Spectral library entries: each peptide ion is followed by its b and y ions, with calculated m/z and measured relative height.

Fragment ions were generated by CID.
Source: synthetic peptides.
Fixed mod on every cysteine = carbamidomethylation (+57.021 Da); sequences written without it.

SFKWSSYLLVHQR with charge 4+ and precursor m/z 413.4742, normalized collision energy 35
175.119:0.053 "y1"
220.622:0.035 "y3²⁺"
235.108:0.123 "b2"
270.156:0.070 "y4²⁺"
275.145:0.070 "b4²⁺"
303.178:0.053 "y2"
310.184:0.158 "y7³⁺"
318.661:0.088 "b5²⁺"
326.698:0.158 "y5²⁺"
339.194:0.158 "y8³⁺"
362.177:0.105 "b6²⁺"
363.203:0.035 "b3"
368.205:0.053 "y9³⁺"
383.240:0.650 "y6²⁺"
430.231:0.053 "y10³⁺"
440.236:0.105 "y3"
443.708:0.018 "b7²⁺"
464.772:0.754 "y7²⁺"
472.930:1.000 "y11³⁺"
500.250:0.035 "b8²⁺"
508.288:0.368 "y8²⁺"
521.953:0.351 "y12³⁺"
539.305:0.070 "y4"
549.282:0.035 "b4"
551.804:0.088 "y9²⁺"
636.314:0.053 "b5"
644.844:0.105 "y10²⁺"
652.389:0.053 "y5"
723.346:0.053 "b6"

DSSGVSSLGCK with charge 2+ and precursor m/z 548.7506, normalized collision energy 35
203.066:0.030 "b2"
290.098:0.010 "b3"
307.143:0.070 "y2"
347.120:0.040 "b4"
364.165:0.250 "y3"
446.188:0.460 "b5"
447.721:0.320 "y9²⁺"
477.249:0.100 "y4"
491.237:0.060 "y10²⁺"
533.220:0.090 "b6"
564.281:0.200 "y5"
620.252:0.030 "b7"
651.313:1.000 "y6"
733.336:0.090 "b8"
750.381:0.110 "y7"
790.358:0.050 "b9"
807.403:0.200 "y8"
894.435:0.170 "y9"
950.388:0.060 "b10"

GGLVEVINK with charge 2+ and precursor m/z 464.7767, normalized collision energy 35
147.113:0.030 "y1"
228.134:0.310 "b3"
261.156:0.200 "y2"
327.203:0.410 "b4"
351.213:0.030 "y6²⁺"
374.240:0.160 "y3"
407.755:0.270 "y7²⁺"
436.266:0.830 "y8²⁺"
456.245:0.350 "b5"
473.308:0.190 "y4"
555.314:0.220 "b6"
602.351:1.000 "y5"
668.398:0.230 "b7"
701.419:0.610 "y6"
782.441:0.090 "b8"
814.503:0.020 "y7"

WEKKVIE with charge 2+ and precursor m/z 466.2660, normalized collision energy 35
148.060:0.259 "y1"
261.145:0.333 "y2"
286.663:0.074 "b4²⁺"
316.129:0.370 "b2"
360.213:0.037 "y3"
373.226:0.074 "y6²⁺"
392.739:0.704 "b6²⁺"
444.224:0.667 "b3"
488.308:0.185 "y4"
572.319:0.074 "b4"
616.403:1.000 "y5"
671.388:0.259 "b5"
745.445:0.333 "y6"
784.472:0.556 "b6"

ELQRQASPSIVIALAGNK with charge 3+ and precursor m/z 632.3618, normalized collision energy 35
243.134:0.020 "b2"
261.156:0.050 "y2"
318.177:0.290 "y3"
343.713:0.050 "y7²⁺"
363.698:0.040 "b6²⁺"
371.193:0.030 "b3"
389.214:0.350 "y4"
393.248:0.040 "y8²⁺"
407.214:0.100 "b7²⁺"
449.790:0.020 "y9²⁺"
455.741:0.020 "b8²⁺"
499.257:0.080 "b9²⁺"
502.298:0.420 "y5"
527.294:0.030 "b4"
541.832:0.620 "y11²⁺"
555.799:0.260 "b10²⁺"
573.336:0.390 "y6"
585.348:0.080 "y12²⁺"
605.333:1.000 "b11²⁺"
620.867:0.350 "y13²⁺"
655.352:0.020 "b5"
661.875:0.460 "b12²⁺"
684.896:0.010 "y14²⁺"
686.420:0.500 "y7"
697.394:0.790 "b13²⁺"
726.389:0.090 "b6"
753.936:0.740 "b14²⁺"
762.946:0.030 "y15²⁺"
785.488:0.330 "y8"
789.454:0.760 "b15²⁺"
813.421:0.300 "b7"
817.965:0.150 "b16²⁺"
826.976:0.070 "y16²⁺"
874.986:0.260 "b17²⁺"
883.518:0.010 "y17²⁺"
898.572:0.040 "y9"
985.604:0.030 "y10"
997.506:0.020 "b9"
1082.657:0.100 "y11"
1110.590:0.040 "b10"
1169.689:0.020 "y12"
1209.659:0.030 "b11"

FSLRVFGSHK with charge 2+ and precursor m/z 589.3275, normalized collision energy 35
235.108:0.026 "b2"
284.172:0.065 "y2"
288.150:0.026 "y5²⁺"
371.204:0.052 "y3"
375.719:0.052 "b6²⁺"
415.735:0.026 "y7²⁺"
428.225:0.143 "y4"
447.745:0.039 "b8²⁺"
472.277:0.104 "y8²⁺"
504.293:0.169 "b4"
516.275:0.740 "b9²⁺"
575.294:0.247 "y5"
603.361:0.117 "b5"
674.362:0.104 "y6"
750.430:0.325 "b6"
807.451:0.221 "b7"
830.463:0.039 "y7"
894.483:0.766 "b8"
943.547:0.026 "y8"
1030.579:0.065 "y9"
1031.542:1.000 "b9"

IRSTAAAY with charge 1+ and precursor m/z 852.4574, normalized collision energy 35
253.118:0.104 "y2"
270.192:0.083 "b2"
324.155:0.062 "y3"
357.224:0.083 "b3"
395.193:0.042 "y4"
458.272:0.062 "b4"
529.309:0.125 "b5"
583.272:0.354 "y6"
600.346:0.292 "b6"
671.383:1.000 "b7"
739.373:0.104 "y7"

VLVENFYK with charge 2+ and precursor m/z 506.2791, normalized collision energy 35
213.160:0.950 "b2"
310.176:0.090 "y2"
312.228:0.170 "b3"
400.203:0.320 "y6²⁺"
441.271:0.060 "b4"
457.245:0.210 "y3"
555.314:0.020 "b5"
571.287:0.260 "y4"
700.330:1.000 "y5"
702.382:0.020 "b6"
799.398:0.730 "y6"
865.445:0.060 "b7"
912.483:0.250 "y7"

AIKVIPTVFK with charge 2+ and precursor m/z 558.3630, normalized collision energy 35
185.128:0.020 "b2"
294.181:0.160 "y2"
313.223:0.130 "b3"
352.721:0.020 "y6²⁺"
362.242:0.040 "b7²⁺"
393.250:0.060 "y3"
402.255:0.170 "y7²⁺"
412.292:0.250 "b4"
466.302:1.000 "y8²⁺"
485.310:0.030 "b9²⁺"
494.297:0.290 "y4"
522.844:0.040 "y9²⁺"
525.376:0.130 "b5"
591.350:0.250 "y5"
622.429:0.090 "b6"
704.434:0.470 "y6"
723.476:0.020 "b7"
803.503:0.790 "y7"
822.545:0.050 "b8"
931.598:0.150 "y8"
969.613:0.090 "b9"
1044.682:0.020 "y9"

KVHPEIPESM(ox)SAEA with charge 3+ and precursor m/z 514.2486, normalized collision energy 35
219.098:0.040 "y2"
352.708:0.050 "b6²⁺"
377.167:0.010 "y4"
465.756:0.040 "b8²⁺"
582.790:0.100 "b10²⁺"
611.234:0.020 "y6"
626.306:0.080 "b11²⁺"
661.824:0.370 "b12²⁺"
704.409:0.010 "b6"
726.345:1.000 "b13²⁺"
837.329:0.010 "y8"

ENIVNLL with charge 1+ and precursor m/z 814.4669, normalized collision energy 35
244.093:0.020 "b2"
357.177:0.090 "b3"
359.229:0.020 "y3"
456.245:0.130 "b4"
458.297:0.060 "y4"
570.288:0.140 "b5"
571.381:0.030 "y5"
683.372:1.000 "b6"

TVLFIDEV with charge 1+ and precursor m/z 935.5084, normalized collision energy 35
314.207:0.056 "b3"
362.156:0.037 "y3"
461.276:0.204 "b4"
475.240:0.185 "y4"
574.360:0.407 "b5"
622.308:0.259 "y5"
689.387:0.333 "b6"
735.392:0.611 "y6"
818.429:1.000 "b7"

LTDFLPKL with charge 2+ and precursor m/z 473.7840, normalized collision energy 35
215.139:0.310 "b2"
260.197:0.110 "y2"
330.166:0.090 "b3"
357.250:0.560 "y3"
366.718:0.020 "y6²⁺"
408.237:0.090 "b7²⁺"
417.242:0.060 "y7²⁺"
477.234:0.010 "b4"
590.318:0.270 "b5"
617.402:0.190 "y5"
687.371:0.050 "b6"
732.429:1.000 "y6"
815.466:0.090 "b7"
833.477:0.150 "y7"

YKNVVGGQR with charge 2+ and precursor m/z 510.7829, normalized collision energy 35
175.119:0.030 "y1"
253.142:0.020 "b4²⁺"
292.166:0.360 "b2"
303.178:0.040 "y2"
308.182:0.040 "y6²⁺"
359.698:0.020 "b7²⁺"
360.199:0.040 "y3"
406.208:0.130 "b3"
417.220:0.390 "y4"
429.251:0.230 "y8²⁺"
505.277:0.330 "b4"
516.289:0.250 "y5"
604.345:0.100 "b5"
615.357:0.320 "y6"
729.400:1.000 "y7"
846.447:0.030 "b8"